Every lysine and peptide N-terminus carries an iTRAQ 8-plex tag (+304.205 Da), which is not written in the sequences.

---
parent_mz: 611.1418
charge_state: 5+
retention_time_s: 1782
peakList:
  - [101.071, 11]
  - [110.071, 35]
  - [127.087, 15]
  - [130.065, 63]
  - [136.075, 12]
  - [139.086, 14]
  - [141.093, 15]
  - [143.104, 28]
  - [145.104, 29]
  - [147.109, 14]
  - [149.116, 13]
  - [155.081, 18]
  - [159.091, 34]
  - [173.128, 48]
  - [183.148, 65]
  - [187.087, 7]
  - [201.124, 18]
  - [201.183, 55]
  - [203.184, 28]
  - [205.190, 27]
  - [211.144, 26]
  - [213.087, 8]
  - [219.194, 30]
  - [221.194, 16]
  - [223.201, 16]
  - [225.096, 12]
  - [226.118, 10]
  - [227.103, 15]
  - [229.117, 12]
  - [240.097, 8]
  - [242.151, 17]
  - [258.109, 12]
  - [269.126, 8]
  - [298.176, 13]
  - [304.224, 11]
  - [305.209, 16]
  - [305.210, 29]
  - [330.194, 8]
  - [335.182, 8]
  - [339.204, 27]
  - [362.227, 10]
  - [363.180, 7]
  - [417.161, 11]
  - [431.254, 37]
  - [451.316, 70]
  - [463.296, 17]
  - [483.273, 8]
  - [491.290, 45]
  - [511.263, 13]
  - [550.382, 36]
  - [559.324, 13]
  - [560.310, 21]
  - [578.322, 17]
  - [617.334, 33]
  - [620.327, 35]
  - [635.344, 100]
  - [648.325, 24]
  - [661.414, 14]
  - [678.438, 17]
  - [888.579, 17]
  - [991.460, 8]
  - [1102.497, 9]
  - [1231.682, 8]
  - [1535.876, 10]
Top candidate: WSGPLSLQEVDERPQHPLQVK (confidence 0.90)
Mods: only the fixed ones | Calculated mass: 3050.6763 Da | Share of listed intensity explained: 39% | Backbone bonds with an ion: 8 of 20 | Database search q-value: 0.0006
Peak assignments: 101.071 = imm. Q | 110.071 = imm. H | 159.091 = imm. W | 298.176 = internal PLS | 305.210 = intact tag | 339.204 = internal PLQ | 451.316 = y1 | 463.296 = a1 | 491.290 = b1 | 511.263 = internal ERPQ | 550.382 = y2 | 560.310 = b2-H2O | 578.322 = b2 | 617.334 = b3-H2O | 635.344 = b3 | 661.414 = y3-NH3 | 678.438 = y3 | 888.579 = y5 | 1535.876 = y10

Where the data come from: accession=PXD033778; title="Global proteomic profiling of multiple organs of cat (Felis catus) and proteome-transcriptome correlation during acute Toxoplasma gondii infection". The origin of the sample is Felis catus. Enzymatic digestion was performed using trypsin. Measurements were performed with TripleTOF 5600 as the instrument.